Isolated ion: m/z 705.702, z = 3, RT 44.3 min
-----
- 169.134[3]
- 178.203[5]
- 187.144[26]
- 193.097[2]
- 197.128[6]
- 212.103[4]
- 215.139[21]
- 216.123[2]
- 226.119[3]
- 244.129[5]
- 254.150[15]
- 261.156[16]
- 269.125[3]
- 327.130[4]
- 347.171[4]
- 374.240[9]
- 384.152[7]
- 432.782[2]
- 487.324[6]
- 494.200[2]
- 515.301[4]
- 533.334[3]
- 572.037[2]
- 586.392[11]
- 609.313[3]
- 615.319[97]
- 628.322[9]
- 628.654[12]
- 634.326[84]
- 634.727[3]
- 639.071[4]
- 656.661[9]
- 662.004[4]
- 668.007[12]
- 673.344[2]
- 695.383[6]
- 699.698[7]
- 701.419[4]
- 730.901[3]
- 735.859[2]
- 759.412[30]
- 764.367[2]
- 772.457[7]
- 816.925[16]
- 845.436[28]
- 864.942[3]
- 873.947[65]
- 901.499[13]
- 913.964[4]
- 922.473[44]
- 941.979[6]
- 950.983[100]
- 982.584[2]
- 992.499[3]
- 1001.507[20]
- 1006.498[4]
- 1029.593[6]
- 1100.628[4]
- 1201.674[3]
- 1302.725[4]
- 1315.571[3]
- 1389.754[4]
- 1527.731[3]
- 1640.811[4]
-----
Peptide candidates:
1. LTGPGGDGASTTAKEADVLLNK (prob. 99%)
Intensity explained: 88% | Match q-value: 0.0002 | Residues the ladder does not order: N21-K22
Peak assignments: 950.983 -> y20²⁺ | 615.319 -> y19³⁺ | 634.326 -> y20³⁺ | 873.947 -> y18²⁺ | 922.473 -> y19²⁺ | 759.412 -> y15²⁺ | 845.436 -> y17²⁺ | 187.144 -> a2 | 215.139 -> b2 | 1001.507 -> y21²⁺ | 816.925 -> y16²⁺ | 261.156 -> y2 | 254.150 -> b3-H2O | 901.499 -> y8 | 668.007 -> y21³⁺ | 586.392 -> y5 | 374.240 -> y3 | 384.152 -> internal PGGDG | 699.698 -> precursor-H2O³⁺ | 772.457 -> y7 | 1029.593 -> y9 | 941.979 -> y20-H2O²⁺ | 487.324 -> y4 | 695.383 -> y13²⁺ | 197.128 -> b2-H2O | 244.129 -> y2-NH3 | 1389.754 -> y13 | 327.130 -> internal PGGD | 701.419 -> y6 | 1100.628 -> y10 | 913.964 -> y19-NH3²⁺ | 515.301 -> y9²⁺ | 1302.725 -> y12 | 212.103 -> internal GPG | 1201.674 -> y11 | 730.901 -> y14²⁺ | 864.942 -> y18-H2O²⁺ | 992.499 -> y21-H2O²⁺ | 269.125 -> internal GPGG

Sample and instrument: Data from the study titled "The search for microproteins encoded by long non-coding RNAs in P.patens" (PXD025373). Sample organism: Physcomitrium patens. The sample: material: gametophore; extract: endogenous peptides. Note that the peptides were measured with no protease digestion. The instrument was Q Exactive HF, and the fragmentation method was HCD.